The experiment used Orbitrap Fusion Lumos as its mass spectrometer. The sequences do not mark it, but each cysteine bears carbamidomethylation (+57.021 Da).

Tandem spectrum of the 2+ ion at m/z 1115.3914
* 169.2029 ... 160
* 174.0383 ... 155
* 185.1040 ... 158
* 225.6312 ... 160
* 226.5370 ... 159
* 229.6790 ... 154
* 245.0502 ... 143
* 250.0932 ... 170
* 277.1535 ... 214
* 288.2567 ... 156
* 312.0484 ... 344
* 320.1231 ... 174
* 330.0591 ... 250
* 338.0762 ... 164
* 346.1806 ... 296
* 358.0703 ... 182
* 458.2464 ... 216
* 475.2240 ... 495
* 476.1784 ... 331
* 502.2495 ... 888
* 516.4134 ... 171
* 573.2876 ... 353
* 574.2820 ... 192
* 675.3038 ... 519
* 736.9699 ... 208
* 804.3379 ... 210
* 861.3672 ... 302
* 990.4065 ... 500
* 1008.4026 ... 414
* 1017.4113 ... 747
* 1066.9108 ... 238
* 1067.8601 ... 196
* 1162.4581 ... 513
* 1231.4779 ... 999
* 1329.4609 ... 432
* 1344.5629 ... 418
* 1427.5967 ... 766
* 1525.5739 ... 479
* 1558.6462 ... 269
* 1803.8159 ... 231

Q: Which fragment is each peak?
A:
ion	m/z
y4	346.18
y5 +E	475.22
y7 +AE	675.30
y8 +E	804.34
y9 +G	861.37
y10 +E	990.41
y12 +GD	1162.46
y13 +S(ph)	1329.46
b4	476.18
y13-98	1231.48
y14-98	1344.56
y15-98	1525.57
a3	320.12

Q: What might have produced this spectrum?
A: MDTQMT(ph)LS(ph)GDEGEAEEGGGR (fairly confident, 95%)

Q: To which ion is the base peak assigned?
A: m/z 1231.4779 is due to y13-98, that is, the last 13 residues (SGDEGEAEEGGGR), charge 1+ after loss of phosphoric acid.